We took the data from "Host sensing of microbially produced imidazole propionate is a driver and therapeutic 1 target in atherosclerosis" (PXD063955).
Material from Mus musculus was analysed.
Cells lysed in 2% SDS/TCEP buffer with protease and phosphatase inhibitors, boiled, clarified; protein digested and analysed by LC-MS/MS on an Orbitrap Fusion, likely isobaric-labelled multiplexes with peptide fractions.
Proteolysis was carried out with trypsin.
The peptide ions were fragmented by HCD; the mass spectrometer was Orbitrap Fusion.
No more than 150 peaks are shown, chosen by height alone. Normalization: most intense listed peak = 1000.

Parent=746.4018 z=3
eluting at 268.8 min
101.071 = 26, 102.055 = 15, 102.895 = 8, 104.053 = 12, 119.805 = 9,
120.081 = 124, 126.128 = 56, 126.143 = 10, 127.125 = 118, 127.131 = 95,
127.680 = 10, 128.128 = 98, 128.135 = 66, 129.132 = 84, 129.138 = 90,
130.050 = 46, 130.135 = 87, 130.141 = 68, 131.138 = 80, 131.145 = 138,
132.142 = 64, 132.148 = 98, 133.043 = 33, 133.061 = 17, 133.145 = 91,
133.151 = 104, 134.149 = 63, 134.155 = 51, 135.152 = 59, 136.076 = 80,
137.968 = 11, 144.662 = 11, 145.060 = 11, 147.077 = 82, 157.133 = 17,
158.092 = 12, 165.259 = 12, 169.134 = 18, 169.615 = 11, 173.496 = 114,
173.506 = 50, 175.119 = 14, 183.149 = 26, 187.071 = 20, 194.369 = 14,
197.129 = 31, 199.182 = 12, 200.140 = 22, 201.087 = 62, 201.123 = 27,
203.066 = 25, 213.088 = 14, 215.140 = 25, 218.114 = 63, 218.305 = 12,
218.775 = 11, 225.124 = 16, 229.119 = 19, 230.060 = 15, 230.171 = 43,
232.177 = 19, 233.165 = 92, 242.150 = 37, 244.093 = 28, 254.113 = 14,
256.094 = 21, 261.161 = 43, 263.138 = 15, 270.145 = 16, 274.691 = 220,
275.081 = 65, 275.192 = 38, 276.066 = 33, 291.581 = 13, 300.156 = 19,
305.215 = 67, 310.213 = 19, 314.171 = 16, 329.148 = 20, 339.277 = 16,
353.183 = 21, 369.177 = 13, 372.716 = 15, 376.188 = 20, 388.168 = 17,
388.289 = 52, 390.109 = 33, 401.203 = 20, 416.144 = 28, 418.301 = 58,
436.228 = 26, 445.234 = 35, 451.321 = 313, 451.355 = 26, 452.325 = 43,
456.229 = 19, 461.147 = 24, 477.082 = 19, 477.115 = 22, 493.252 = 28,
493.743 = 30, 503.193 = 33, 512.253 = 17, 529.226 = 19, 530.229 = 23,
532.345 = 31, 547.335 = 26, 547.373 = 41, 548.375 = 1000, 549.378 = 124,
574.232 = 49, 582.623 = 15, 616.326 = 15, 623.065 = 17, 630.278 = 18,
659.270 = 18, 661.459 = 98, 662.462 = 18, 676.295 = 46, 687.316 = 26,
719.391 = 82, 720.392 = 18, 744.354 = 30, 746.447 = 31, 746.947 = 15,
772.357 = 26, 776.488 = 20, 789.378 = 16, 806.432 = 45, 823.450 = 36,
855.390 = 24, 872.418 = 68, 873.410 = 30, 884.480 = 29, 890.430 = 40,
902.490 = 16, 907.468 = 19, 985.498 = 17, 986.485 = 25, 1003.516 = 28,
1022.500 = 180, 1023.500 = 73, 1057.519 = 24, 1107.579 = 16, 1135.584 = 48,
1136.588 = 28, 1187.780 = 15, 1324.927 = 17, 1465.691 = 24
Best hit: FLDGNELTLADC(cam)NLLPK(tmtpro)
Certainty: firm, 99%
Modifications: carbamidomethylation on C12 and a TMTpro tag on K17
Molecular formula: C93[13C]7H162N22[15N]2O31S
Monoisotopic mass: 2236.1734 Da
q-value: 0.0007
Taxon: Mus musculus
Neutral mass: 2236.184 Da
Order taken from the database: F1-L2, G4-E6, A10-L14
Peak assignments: 548.375 = y2; 451.321 = y1; 274.691 = y2^2; 131.145 = tag reporter; 549.378 = y2 iso1; 120.081 = imm F; 127.125 = tag reporter; 133.151 = tag reporter; 132.148 = tag reporter; 661.459 = y3; 128.128 = tag reporter; 127.131 = tag reporter; 233.165 = a2; 133.145 = tag reporter; 129.138 = tag reporter; 130.135 = tag reporter; 129.132 = tag reporter; 131.138 = tag reporter; 130.141 = tag reporter; 872.418 = b8-18; 305.215 = tag ion; 128.135 = tag reporter; 275.081 = int(C(cam)N); 132.142 = tag reporter; 134.149 = tag reporter; 135.152 = tag reporter; 126.128 = tag reporter; 134.155 = tag reporter; 676.295 = b6; 261.161 = b2; 452.325 = y1 iso1; 890.430 = b8; 275.192 = y2^2 iso1; 390.109 = int(DC(cam)N); 503.193 = int(DC(cam)NL); 133.043 = imm C(cam); 276.066 = int(DC(cam)); 197.129 = int(LT-18); 873.410 = b8-17; 244.093 = int(NE); 416.144 = int(DGNE); 1003.516 = b9; 201.123 = int(LD-28); 772.357 = b7-17; 986.485 = b9-17; 215.140 = int(LT); 1057.519 = b10-17; 461.147 = int(ADC(cam)N); 530.229 = b5-17; 401.203 = int(TLAD); 187.071 = int(AD); 376.188 = b3; 300.156 = int(LAD); 229.119 = int(LD); 659.270 = b6-17; 662.462 = y3 iso1; 388.168 = int(C(cam)NL); 985.498 = b9-18; 789.378 = b7; 102.055 = imm E